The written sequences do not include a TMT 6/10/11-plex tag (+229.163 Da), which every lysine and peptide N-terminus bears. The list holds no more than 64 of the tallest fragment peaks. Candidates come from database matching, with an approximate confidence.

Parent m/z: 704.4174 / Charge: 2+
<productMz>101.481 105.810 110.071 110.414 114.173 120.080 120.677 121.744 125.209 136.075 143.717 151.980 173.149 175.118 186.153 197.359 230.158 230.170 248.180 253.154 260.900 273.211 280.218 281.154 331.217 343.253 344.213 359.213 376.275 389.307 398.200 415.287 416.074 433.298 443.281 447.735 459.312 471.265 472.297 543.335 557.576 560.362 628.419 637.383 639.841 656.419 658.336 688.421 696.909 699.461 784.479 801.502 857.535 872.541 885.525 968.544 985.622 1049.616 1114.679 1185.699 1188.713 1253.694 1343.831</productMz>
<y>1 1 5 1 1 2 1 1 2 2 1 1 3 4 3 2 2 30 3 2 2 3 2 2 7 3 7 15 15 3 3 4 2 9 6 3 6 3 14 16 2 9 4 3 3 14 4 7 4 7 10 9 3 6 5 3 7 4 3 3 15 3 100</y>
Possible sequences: {"ELALQTM(ox)K": "almost certain, 99%"}
Modifications: oxidation on M7; Calculated mass: 1406.8209 Da; Share of listed intensity explained: 43%; Backbone bonds with an ion: 7 of 7; Residues whose order the peaks leave open: none
Annotated peaks: [(230.170, "cleaved tag"), (331.217, "a1"), (359.213, "b1"), (376.275, "y1"), (459.312, "y2-64"), (472.297, "b2"), (543.335, "b3"), (560.362, "y3-64"), (628.419, "a4"), (656.419, "b4"), (688.421, "y4-64"), (784.479, "b5"), (801.502, "y5-64"), (857.535, "a6"), (872.541, "y6-64"), (885.525, "b6"), (985.622, "y7-64"), (1049.616, "y7")]

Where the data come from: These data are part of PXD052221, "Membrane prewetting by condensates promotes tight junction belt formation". The biological source of the sample is Canis lupus familiaris. Protease for the digest: trypsin. These spectra were measured on Orbitrap Fusion Lumos.